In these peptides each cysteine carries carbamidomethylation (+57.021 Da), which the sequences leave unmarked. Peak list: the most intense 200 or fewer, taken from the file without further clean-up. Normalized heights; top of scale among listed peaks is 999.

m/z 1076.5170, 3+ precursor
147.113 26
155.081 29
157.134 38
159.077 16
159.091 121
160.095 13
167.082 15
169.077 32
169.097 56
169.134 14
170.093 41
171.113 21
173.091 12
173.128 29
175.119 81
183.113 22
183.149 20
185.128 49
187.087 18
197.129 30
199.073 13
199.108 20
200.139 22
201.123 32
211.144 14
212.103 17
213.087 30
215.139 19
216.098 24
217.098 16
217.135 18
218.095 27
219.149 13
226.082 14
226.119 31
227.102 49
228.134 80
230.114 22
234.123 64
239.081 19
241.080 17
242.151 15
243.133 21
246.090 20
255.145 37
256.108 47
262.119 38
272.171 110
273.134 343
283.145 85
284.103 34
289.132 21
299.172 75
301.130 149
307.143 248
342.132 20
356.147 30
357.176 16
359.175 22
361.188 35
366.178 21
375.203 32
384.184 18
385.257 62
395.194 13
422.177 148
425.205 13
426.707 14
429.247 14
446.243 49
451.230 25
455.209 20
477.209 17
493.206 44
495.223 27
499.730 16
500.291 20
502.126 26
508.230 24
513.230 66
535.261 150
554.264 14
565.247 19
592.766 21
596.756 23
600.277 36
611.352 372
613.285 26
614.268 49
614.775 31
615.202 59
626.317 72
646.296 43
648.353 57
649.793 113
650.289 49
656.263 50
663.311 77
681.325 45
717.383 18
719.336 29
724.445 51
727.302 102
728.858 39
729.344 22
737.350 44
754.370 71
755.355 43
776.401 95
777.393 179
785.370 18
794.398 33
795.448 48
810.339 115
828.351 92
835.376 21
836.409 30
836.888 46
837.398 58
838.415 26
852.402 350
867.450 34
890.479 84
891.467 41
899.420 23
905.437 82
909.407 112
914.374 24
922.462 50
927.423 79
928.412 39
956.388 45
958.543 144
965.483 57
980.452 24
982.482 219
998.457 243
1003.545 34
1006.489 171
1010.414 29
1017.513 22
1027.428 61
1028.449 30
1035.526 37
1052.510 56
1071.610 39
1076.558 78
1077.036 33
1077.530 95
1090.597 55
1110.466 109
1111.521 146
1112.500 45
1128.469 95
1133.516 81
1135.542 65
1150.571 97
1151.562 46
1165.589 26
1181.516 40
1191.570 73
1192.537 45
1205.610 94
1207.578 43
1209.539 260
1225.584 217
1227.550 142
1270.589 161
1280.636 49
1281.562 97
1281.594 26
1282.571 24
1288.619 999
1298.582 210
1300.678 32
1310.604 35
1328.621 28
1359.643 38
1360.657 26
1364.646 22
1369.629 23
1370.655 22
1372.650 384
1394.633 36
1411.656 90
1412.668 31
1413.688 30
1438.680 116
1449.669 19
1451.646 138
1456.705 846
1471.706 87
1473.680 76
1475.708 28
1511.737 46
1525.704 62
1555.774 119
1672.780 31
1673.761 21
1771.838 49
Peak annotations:
147.113  y1 +K
307.143  y2 +C
422.177  y3 +D
535.261  y4 +L
663.311  y5 +Q
776.401  y6 +L
905.437  y7 +E
1006.489  y8 +T
1191.570  y10 +GQ
1288.619  y11 +P
1359.643  y12 +A
1456.705  y13 +P
728.858  y13++
1555.774  y14 +V
965.483  y17++ +LNF
301.130  b2 +NW
656.263  b5 +PEE
956.388  b7 +HY
1027.428  b8 +A
1128.469  b9 +T
1227.550  b10 +V
614.268  b10++
1298.582  b11 +A
649.793  b11++
1411.656  b12 +L
1525.704  b13 +N
1672.780  b14 +F
836.888  b14++
1771.838  b15 +V
1111.521  b20++
289.132  y2-H2O
646.296  y5-NH3
1270.589  y11-H2O
1438.680  y13-H2O
284.103  b2-NH3
1010.414  b8-NH3
1110.466  b9-H2O
1209.539  b10-H2O
1281.562  b11-NH3
1394.633  b12-NH3
273.134  a2
155.081  internal PG
157.134  internal AL-CO
169.097  internal PA
169.134  internal VP-CO
171.113  internal VA
173.091  internal AT
173.128  internal TV-CO
183.113  internal TV-H2O
185.128  internal AL
197.129  internal VP
199.108  internal PE-CO
200.139  internal LN-CO
201.123  internal TV
212.103  internal QT-H2O
215.139  internal EL-CO
226.119  internal APG
227.102  internal PE
228.134  internal LN
230.114  internal QT
234.123  internal NF-CO
242.151  internal LQ
243.133  internal EL
262.119  internal NF
299.172  internal ALN
356.147  internal PEE
357.176  internal QLD
361.188  internal NFV
375.203  internal LNF
384.184  internal PGQT
451.230  internal PAPGQ
493.206  internal PEEH
513.230  internal PGQTE
626.317  internal PGQTEL
727.302  internal PEEHYA
159.091  immonium W
160.095  immonium W M+1
614.775  b10++ M+1
1282.571  b11-NH3 M+1
1360.657  y12 M+1
1412.668  b12 M+1
Peptide matches: {"NWPEEHYATVALNFVPAPGQTELQLDCK": "near certain"}
PTMs: only the fixed ones
Calculated mass: 3226.5393 Da
Mass error: -3.2 ppm
Intensity explained: 53%
Bond coverage: 22 of 27
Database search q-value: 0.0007

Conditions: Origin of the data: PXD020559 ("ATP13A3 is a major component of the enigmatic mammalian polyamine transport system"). This one is from Cricetulus griseus. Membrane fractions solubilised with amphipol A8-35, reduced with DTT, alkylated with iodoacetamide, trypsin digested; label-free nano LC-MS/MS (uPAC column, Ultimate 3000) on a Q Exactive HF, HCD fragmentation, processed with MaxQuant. Sample details: strain: CHO cells; material: cells; extract: membrane fraction. Enzyme used for proteolysis: trypsin. Analysis was carried out on Q Exactive HF. Peaks come from MaxQuant's processed lists, in which most multiply charged fragments are given as 1+.